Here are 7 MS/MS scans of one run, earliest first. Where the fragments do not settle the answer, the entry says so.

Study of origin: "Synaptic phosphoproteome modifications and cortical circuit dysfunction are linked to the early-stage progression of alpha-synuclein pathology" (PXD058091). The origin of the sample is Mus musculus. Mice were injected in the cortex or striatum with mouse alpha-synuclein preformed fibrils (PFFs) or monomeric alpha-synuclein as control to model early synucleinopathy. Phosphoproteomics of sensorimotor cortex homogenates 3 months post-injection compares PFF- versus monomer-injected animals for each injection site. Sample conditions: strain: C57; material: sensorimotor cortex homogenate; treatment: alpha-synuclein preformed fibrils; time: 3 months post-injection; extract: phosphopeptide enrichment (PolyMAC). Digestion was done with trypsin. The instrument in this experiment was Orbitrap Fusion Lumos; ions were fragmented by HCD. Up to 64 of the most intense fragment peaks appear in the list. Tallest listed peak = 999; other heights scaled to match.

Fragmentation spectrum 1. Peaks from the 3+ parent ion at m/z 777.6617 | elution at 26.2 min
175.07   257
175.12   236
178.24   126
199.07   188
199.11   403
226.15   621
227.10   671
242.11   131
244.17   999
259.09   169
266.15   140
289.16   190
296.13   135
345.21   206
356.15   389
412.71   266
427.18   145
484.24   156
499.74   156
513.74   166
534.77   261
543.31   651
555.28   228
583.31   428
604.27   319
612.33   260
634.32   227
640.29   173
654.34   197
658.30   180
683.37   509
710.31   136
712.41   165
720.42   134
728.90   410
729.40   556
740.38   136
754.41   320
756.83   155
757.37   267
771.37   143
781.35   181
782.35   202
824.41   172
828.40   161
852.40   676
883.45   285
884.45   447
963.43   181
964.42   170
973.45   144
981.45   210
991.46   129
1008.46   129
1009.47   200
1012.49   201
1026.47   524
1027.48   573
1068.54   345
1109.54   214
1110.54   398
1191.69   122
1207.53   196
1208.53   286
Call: SSPKEEVAS(+79.97)EPEEAAS(+79.97)PTTPK (prob. 0.98)
Ions assigned: 175.07 b2; 199.11 internal-PT; 226.15 y2-H2O; 227.10 internal-EP; 244.17 y2; 259.09 internal-EE; 345.21 y3; 356.15 internal-EPE; 427.18 internal-PEEA; 484.24 internal-PKEE; 513.74 b10-H3PO4 2+; 543.31 y5; 555.28 y11-H3PO4 2+; 583.31 internal-PKEEV; 604.27 y11 2+; 612.33 y6-H3PO4; 640.29 b6-H2O; 654.34 internal-PKEEVA; 658.30 b6; 683.37 y7-H3PO4; 710.31 y6; 754.41 y8-H3PO4; 757.37 b7; 781.35 y7; 828.40 b8; 883.45 y9-H3PO4; 963.43 y9-H2O; 1012.49 y10-H3PO4; 1026.47 b10-H3PO4; 1027.48 b10-H3PO4 isotope; 1109.54 y11-H3PO4; 1207.53 y11; 1208.53 y11 isotope

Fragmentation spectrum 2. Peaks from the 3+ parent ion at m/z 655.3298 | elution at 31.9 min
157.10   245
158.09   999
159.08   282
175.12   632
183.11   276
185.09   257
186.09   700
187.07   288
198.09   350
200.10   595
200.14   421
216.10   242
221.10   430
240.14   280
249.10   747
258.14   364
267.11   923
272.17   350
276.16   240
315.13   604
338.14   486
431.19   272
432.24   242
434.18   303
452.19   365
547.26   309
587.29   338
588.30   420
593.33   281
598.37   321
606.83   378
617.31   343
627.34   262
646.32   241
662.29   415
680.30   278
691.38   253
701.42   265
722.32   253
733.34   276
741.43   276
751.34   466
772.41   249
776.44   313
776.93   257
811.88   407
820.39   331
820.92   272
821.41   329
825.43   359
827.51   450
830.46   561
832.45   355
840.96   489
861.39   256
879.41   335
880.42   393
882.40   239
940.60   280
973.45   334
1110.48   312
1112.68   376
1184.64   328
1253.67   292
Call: NAEAVKS(+79.97)PEKEGVLGVEK (prob. 0.99)
Ions assigned: 158.09 a2; 186.09 b2; 258.14 y2-H2O; 276.16 y2; 315.13 b3; 432.24 y4; 617.31 y17 3+; 627.34 y12-H3PO4 2+; 691.38 y13-H3PO4 2+; 701.42 y7; 776.44 y15-H3PO4 2+; 825.43 y15 2+; 830.46 y8; 840.96 y16-H3PO4 2+; 1184.64 y11; 1253.67 y12-H3PO4

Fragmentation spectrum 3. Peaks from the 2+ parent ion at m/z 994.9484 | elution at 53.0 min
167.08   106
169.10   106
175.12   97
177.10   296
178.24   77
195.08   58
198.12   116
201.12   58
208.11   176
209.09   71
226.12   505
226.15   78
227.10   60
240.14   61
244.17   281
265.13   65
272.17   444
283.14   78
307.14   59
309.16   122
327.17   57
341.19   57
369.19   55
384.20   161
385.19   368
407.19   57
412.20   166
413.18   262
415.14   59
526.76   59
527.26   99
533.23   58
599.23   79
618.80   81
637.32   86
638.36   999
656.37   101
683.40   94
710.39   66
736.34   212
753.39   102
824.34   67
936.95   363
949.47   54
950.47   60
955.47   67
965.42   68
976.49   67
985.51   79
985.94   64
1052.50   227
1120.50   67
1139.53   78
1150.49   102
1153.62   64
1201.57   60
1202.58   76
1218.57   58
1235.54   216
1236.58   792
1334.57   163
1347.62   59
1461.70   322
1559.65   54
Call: QPGFPQPSPSDDPSLS(+79.97)PR (prob. 0.85) or none of these (prob. 0.15)
Ions assigned: 175.12 y1; 198.12 a2; 201.12 internal-SL; 208.11 b2-H2O; 209.09 b2-NH3; 226.12 b2; 265.13 b3-H2O; 272.17 y2; 283.14 b3; 341.19 y3-H3PO4; 412.20 b4-H2O; 413.18 b4-NH3; 415.14 internal-PSDD; 526.76 y10-H3PO4 2+; 527.26 b5; 599.23 internal-PSPSDD; 618.80 y12-H3PO4 2+; 637.32 b6-H2O; 638.36 y6-H3PO4; 736.34 y6; 753.39 y7-H3PO4; 985.94 precursor-H2O 2+; 1052.50 y10-H3PO4; 1120.50 b11-H2O; 1139.53 y11-H3PO4; 1150.49 y10; 1235.54 b12-H2O; 1236.58 y12-H3PO4; 1334.57 y12; 1461.70 y14-H3PO4

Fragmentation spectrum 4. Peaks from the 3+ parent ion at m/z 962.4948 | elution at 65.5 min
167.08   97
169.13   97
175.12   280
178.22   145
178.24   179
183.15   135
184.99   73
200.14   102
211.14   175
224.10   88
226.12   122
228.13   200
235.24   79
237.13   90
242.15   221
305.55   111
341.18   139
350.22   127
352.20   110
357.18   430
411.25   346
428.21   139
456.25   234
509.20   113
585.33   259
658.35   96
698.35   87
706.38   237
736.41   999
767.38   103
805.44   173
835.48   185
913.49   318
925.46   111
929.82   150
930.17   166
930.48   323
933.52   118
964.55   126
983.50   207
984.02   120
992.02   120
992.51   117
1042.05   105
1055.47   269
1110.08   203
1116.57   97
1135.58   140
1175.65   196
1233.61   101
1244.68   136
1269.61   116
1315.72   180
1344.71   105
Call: LQDVIHVQGGSPLQAS(+79.97)PDKVPLDVHR (prob. 0.95)
Ions assigned: 175.12 y1; 183.15 internal-PL-CO; 200.14 internal-VQ-CO; 211.14 internal-PL; 228.13 internal-VQ; 237.13 internal-HV; 242.15 b2; 341.18 internal-PDK; 350.22 internal-VIH; 357.18 b3; 411.25 y3; 456.25 b4; 658.35 y12-H3PO4 2+; 698.35 y12-H2O 2+; 706.38 b6; 736.41 y6; 805.44 b7; 835.48 y7; 929.82 precursor-H3PO4 3+; 933.52 b8; 992.02 y19-H3PO4 2+; 1110.08 y21-H3PO4 2+; 1116.57 b11-H2O; 1175.65 y10; 1244.68 y11-H3PO4; 1315.72 y12-H3PO4; 1344.71 b13

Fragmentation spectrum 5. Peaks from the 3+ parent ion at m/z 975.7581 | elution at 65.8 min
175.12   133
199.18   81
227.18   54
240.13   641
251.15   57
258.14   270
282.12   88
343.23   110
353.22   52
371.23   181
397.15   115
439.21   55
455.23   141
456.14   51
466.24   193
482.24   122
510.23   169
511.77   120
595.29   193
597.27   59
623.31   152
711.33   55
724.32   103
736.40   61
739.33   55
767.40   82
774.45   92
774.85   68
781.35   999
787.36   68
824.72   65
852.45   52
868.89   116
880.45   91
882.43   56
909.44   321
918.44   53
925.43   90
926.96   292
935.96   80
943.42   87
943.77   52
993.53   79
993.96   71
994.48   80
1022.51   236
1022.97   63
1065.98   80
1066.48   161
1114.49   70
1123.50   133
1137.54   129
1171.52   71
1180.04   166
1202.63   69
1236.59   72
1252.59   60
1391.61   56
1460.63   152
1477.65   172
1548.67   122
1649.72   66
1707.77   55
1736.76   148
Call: GSIILDSGHLSTAS(+79.97)S(+79.97)SDDLKGEEGSFR (prob. 0.15) or GSIILDSGHLS(+79.97)TAS(+79.97)SSDDLKGEEGSFR (prob. 0.10) or GSIILDSGHLSTASS(+79.97)S(+79.97)DDLKGEEGSFR (prob. 0.10) or GSIILDSGHLSTAS(+79.97)SS(+79.97)DDLKGEEGSFR (prob. 0.10) or none of these (prob. 0.55)
Same sequence; the site is what is uncertain.
Ions assigned, assuming the first: 175.12 y1; 199.18 internal-II-CO; 227.18 internal-II; 240.13 b3-H2O; 251.15 internal-HL; 258.14 b3; 282.12 internal-SGH; 343.23 a4; 353.22 b4-H2O; 371.23 b4; 397.15 internal-DSGH; 455.23 y8 2+; 466.24 y4; 511.77 y9 2+; 595.29 y5; 724.32 y6; 781.35 y7; 880.45 b9; 909.44 y8; 993.53 b10; 1022.51 y9; 1137.54 y10; 1252.59 y11

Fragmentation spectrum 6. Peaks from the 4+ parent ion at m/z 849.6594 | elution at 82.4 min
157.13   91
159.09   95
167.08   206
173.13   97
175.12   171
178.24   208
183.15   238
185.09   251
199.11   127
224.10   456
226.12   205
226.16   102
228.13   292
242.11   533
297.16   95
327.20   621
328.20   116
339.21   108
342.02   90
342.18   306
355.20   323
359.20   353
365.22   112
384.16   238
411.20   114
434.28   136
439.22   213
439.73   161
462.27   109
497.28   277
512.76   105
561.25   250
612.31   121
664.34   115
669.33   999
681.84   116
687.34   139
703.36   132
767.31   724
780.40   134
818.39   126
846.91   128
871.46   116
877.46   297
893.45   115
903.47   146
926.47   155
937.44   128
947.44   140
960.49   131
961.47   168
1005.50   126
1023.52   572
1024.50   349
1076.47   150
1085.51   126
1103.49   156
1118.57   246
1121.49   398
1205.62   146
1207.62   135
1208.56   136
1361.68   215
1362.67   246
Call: LNNLS(+79.97)PASHLASSSPPPGLPSGLPSGLPSGS(+79.97)PSR (prob. 0.35) or LNNLSPASHLASSS(+79.97)PPPGLPSGLPSGLPSGS(+79.97)PSR (prob. 0.20) or LNNLS(+79.97)PASHLASSSPPPGLPSGLPSGLPS(+79.97)GSPSR (prob. 0.05) or LNNLSPASHLASS(+79.97)SPPPGLPSGLPSGLPSGS(+79.97)PSR (prob. 0.05) or none of these (prob. 0.35)
Same sequence; the site is what is uncertain.
Ions assigned, assuming the first: 175.12 y1; 224.10 internal-PSG-H2O; 228.13 b2; 242.11 internal-PSG; 342.18 b3; 355.20 internal-GLPS; 359.20 y3; 384.16 y7 2+; 462.27 internal-PPPGL; 561.25 y11 2+; 669.33 y7-H3PO4; 767.31 y7; 871.46 y19-H3PO4 2+; 926.47 y10-H3PO4; 1023.52 y11-H3PO4; 1103.49 y11-H2O; 1121.49 y11; 1361.68 b14-H3PO4

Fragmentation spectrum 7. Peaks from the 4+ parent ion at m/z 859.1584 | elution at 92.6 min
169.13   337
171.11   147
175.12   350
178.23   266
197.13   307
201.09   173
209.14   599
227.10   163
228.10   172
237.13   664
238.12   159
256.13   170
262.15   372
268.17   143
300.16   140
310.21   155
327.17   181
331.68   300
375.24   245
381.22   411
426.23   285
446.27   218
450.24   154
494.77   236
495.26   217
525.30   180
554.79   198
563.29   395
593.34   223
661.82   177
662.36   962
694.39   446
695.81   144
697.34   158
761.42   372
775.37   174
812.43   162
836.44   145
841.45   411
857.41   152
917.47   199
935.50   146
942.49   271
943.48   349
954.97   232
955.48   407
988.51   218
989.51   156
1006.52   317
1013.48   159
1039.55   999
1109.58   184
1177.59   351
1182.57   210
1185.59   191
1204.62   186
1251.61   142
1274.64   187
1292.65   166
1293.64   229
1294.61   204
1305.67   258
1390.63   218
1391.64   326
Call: HVPASAVVSSAMNSAPVLGTS(+79.97)PSS(+79.97)PTFTFALSR (prob. 0.55) or HVPASAVVSSAMNS(+79.97)APVLGTSPSS(+79.97)PTFTFALSR (prob. 0.25) or HVPASAVVSSAMNSAPVLGT(+79.97)SPSS(+79.97)PTFTFALSR (prob. 0.05) or none of these (prob. 0.15)
Same sequence; the site is what is uncertain.
Ions assigned, assuming the first: 169.13 internal-VP-CO; 171.11 internal-AV; 175.12 y1; 197.13 internal-VP; 209.14 a2; 237.13 b2; 238.12 internal-PAS-H2O; 256.13 internal-PAS; 262.15 y2; 268.17 internal-VPA; 310.21 internal-PVL; 327.17 internal-PASA; 331.68 b7 2+; 375.24 y3; 381.22 b8 2+; 426.23 internal-PASAV; 446.27 y4; 494.77 b11-H2O 2+; 525.30 internal-PASAVV; 554.79 y10-H3PO4 2+; 563.29 b6; 593.34 y5; 662.36 b7; 694.39 y6; 695.81 y12 2+; 761.42 b8; 841.45 y7; 917.47 b10-H2O; 935.50 b10; 942.49 y8; 988.51 b11-H2O; 1006.52 b11; 1013.48 b21-H2O 2+; 1039.55 y9; 1251.61 b13; 1292.65 y12-H3PO4; 1390.63 y12; 1391.64 y12 isotope